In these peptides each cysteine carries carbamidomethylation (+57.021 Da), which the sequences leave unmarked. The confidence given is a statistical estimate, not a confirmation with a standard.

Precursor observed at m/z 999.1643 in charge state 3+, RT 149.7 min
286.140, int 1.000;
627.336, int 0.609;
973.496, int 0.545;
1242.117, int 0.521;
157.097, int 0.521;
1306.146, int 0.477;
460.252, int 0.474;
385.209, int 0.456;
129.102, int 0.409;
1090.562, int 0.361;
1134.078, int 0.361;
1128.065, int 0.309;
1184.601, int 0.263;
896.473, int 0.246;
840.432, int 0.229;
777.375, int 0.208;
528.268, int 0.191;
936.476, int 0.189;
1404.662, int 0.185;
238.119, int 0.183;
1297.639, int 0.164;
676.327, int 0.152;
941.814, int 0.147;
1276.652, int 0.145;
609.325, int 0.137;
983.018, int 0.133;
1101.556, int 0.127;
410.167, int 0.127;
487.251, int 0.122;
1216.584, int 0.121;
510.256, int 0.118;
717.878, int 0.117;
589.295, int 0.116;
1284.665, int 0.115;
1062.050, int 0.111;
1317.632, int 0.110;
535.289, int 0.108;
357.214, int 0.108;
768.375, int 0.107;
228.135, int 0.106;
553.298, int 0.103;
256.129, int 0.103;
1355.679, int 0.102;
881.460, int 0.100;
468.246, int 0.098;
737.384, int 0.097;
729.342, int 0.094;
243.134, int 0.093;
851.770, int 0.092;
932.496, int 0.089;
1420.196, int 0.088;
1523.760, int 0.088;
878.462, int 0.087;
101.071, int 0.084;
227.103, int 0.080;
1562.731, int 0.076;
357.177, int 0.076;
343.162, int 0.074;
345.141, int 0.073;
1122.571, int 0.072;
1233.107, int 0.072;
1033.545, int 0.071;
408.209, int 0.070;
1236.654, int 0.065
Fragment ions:
mz,ion
408.209,y4
768.375,y8
881.460,y9 +L
1523.760,y16
840.432,y17^2+ +R
932.496,y19^2+ +AL
983.018,y20^2+ +T
1033.545,y21^2+ +T
1062.050,y22^2+ +G
1090.562,y23^2+ +G
1134.078,y24^2+ +S
1184.601,y25^2+ +T
1242.117,y26^2+ +D
1306.146,y27^2+ +Q
1355.679,y28^2+ +V
1420.196,y29^2+ +E
157.097,b1 +(carb)-I
286.140,b2 +E
385.209,b3 +V
729.342,b6 +QDT
1233.107,y26-H2O^2+
1297.639,y27-NH3^2+
129.102,a1
357.214,a3
228.135,internal VQ
238.119,internal PSA-H2O
256.129,internal PSA
343.162,internal VQD
345.141,internal QDT
357.177,internal EVQ
101.071,Imm-Q
Call: (carb)-IEVQDTSGGTTALRPSASTQALSSSVSSSK, secure
Modified residues: carbamylation on the N-terminus
Formula: C121H207N37O51
Calculated mass: 2994.4742 Da
Error: -1.0 ppm
Intensity explained: 55%
Observed mass: 2994.471 Da

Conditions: The specimen is from Homo sapiens. Experimental condition: material: cells; strain: 143B.TK- and its rho0 derivative (mixed); method: SILAC labelling, Q Exactive; silac mix: rho0 cells versus parental 143B.TK- cells. Proteins were cut into peptides with trypsin. Fragmentation = HCD.